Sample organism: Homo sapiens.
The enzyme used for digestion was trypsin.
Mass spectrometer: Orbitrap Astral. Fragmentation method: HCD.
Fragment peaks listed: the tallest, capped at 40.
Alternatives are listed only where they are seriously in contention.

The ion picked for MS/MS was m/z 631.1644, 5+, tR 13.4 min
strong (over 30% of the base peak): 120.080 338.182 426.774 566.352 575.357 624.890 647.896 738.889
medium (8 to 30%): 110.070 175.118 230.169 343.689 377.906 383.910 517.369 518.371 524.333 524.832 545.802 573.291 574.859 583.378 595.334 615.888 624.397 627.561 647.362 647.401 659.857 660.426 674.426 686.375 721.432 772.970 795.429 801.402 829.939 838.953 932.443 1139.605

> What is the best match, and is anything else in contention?
[TMTpro]-DK[TMTpro]PVTVVQSIGTEVIGTLRPDYR
Assignment confidence: confident

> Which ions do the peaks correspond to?
- y1+, 175.12
- y2+, 338.18
- b2++, 426.77
- b4++, 524.83
- y9++, 545.80
- b5-H2O++, 566.35
- b5++, 575.36
- y10++, 595.33
- b6-H2O++, 615.89
- b6++, 624.89
- precursor-H2O^5, 627.56
- y11++, 659.86
- b7++, 674.43
- y13++, 738.89
- b9-H2O++, 772.97
- y14++, 795.43
- y15-H2O++, 829.94
- y15++, 838.95

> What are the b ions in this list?
b2, b4, b5, b6 and b7.

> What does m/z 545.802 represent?
The identity of the m/z 545.802 peak is y9++: the last 9 residues (IGTLRPDYR), charge 2+.

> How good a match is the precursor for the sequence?
Error -1.3 ppm vs. calculated m/z 631.1652.

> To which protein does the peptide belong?
Hepatic and glial cell adhesion molecule (HEPACAM, Q14CZ8), residues 74 to 96.